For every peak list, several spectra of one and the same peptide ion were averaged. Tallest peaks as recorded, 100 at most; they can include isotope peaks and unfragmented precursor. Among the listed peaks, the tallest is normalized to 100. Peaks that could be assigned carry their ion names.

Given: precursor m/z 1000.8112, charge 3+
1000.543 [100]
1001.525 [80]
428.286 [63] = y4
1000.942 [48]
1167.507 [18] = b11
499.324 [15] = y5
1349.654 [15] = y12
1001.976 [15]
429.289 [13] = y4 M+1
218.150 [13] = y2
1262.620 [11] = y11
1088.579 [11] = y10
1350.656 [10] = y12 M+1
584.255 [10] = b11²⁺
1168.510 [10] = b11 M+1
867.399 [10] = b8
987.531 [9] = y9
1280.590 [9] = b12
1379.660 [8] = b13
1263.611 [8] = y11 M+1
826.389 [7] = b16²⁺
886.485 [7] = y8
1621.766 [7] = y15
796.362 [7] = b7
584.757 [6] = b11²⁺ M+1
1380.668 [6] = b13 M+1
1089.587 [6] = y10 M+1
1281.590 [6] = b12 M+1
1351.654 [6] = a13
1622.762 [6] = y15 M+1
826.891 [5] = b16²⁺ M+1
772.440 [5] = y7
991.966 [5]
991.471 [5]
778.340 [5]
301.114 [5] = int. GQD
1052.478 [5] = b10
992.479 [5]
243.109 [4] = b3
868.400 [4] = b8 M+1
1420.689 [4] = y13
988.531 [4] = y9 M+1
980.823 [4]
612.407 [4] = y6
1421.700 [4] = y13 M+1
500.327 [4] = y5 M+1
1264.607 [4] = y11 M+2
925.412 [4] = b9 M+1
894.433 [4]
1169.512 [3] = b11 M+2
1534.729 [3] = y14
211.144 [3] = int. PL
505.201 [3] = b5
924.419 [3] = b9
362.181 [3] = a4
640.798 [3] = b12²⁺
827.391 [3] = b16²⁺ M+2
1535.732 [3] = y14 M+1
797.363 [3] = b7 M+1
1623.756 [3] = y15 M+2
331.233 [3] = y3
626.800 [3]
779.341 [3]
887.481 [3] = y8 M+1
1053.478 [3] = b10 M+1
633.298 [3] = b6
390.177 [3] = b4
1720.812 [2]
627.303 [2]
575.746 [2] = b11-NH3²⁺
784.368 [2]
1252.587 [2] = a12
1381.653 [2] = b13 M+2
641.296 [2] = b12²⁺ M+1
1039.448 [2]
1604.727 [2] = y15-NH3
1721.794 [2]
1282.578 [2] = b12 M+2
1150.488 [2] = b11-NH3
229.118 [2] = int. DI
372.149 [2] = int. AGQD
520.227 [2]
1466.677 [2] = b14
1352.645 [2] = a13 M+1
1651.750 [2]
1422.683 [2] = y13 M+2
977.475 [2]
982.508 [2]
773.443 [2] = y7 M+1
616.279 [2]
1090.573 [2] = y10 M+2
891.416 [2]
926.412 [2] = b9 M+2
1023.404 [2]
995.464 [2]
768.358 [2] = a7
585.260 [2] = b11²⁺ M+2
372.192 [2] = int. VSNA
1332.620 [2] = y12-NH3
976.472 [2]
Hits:
- GANFDKYAGQDIVSNASC[+71.0371]TTNC[+57.0215]LAPLAK	99%
Intensity explained: 59%
Bond coverage: 24 of 27
Protein: Glyceraldehyde-3-phosphate dehydrogenase A (gapA, P0A9B2)
Position in protein: 133-160
Protein's organism: Escherichia coli

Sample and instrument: organism=Escherichia coli. Ion dissociation was performed by HCD.